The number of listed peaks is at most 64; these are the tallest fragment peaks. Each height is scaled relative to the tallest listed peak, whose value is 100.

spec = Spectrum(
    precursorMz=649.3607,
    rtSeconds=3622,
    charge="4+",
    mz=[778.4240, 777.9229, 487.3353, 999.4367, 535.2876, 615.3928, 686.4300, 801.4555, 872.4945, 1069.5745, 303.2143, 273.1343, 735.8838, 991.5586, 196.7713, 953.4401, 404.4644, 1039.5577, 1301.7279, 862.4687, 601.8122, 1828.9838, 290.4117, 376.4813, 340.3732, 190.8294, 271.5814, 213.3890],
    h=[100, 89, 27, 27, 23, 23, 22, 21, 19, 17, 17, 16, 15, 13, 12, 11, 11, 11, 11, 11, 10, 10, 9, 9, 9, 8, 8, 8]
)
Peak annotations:
y2	303.2143
y4	487.3353
y5	615.3928
y6	686.4300
b14^2	777.9229
b14^2 isotope	778.4240
y7	801.4555
y8	872.4945
Top candidate: VQLRPTVRPASSFDPAADAQALRK
Probability: 90%
Calculated mass: 2593.4089 Da | Precursor mass error: +1.9 ppm | Share of listed intensity explained: 56% | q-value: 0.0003 | Source protein: Annexin (anxa6, A0A8C4HR28) | Protein's organism: Dicentrarchus labrax | Residues whose order the peaks leave open: V1-D14, P15-A16, A21-L22, R23-K24

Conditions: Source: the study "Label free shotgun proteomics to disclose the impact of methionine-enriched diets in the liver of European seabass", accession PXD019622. The sample derives from Dicentrarchus labrax. Conditions of this sample: material: liver; time: 85 days of feeding. Proteins were digested with trypsin. Data were collected on Q Exactive.